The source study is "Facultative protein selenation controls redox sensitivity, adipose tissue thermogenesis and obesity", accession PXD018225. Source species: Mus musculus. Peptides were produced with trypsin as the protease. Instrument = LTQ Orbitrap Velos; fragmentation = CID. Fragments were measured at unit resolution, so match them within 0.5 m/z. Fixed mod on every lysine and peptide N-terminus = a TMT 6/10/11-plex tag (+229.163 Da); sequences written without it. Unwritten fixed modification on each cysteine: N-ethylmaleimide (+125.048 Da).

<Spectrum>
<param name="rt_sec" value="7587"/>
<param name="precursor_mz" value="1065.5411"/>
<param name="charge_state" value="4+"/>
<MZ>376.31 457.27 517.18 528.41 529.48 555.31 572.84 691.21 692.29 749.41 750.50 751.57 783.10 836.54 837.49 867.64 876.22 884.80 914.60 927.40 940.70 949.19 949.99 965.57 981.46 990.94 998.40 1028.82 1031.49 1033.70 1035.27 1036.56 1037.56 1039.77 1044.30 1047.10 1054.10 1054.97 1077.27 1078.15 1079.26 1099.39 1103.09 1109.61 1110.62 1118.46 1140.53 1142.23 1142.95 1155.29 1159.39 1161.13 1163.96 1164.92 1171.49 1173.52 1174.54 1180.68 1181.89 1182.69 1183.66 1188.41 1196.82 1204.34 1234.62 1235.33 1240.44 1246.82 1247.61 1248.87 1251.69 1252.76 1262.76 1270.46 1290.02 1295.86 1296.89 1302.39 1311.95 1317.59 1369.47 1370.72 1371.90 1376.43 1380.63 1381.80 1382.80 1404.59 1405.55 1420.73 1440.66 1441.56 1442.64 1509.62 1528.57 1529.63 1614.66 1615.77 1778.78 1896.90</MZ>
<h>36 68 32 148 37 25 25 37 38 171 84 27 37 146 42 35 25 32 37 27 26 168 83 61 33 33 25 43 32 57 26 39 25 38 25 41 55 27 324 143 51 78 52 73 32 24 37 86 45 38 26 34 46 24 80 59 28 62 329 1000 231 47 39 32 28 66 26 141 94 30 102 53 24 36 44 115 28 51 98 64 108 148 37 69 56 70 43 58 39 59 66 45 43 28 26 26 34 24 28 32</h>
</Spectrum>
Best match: QVAPLENGAAAEEEEEPIPPMSSYCLLAESPYIK
Match confidence: confident, 99%
Mods: only the fixed ones; Elemental formula: C184[13C]8H298N40[15N]2O62S2; Monoisotopic mass: 4258.1107 Da; Error: +5.8 ppm; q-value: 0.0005; Protein match: AP-3 complex subunit delta-1 (Ap3d1, O54774); Protein positions: 945-978; Taxon: Mus musculus; Neutral mass: 4258.135 Da
Annotation: 1181.89 is y18(2+) | 1077.27 is y16(2+) | 749.41 is y4 | 949.19 is b16(2+) | 528.41 is b3 | 836.54 is y5 | 1246.82 is y19(2+) | 1251.69 is b11 | 1142.23 is b20-H2O(2+) | 750.50 is y4 iso1 | 1109.61 is b9 | 457.27 is b2 | 1180.68 is b10 | 965.57 is y6 | 1054.10 is b18(2+) | 1252.76 is b11 iso1 | 837.49 is y5 iso1 | 1036.56 is y7 | 529.48 is b3 iso1 | 376.31 is y1 | 867.64 is b6 | 981.46 is b7 | 1896.90 is b16 | 1110.62 is b9 iso1 | 1234.62 is b11-NH3 | 1037.56 is y7 iso1 | 1262.76 is y9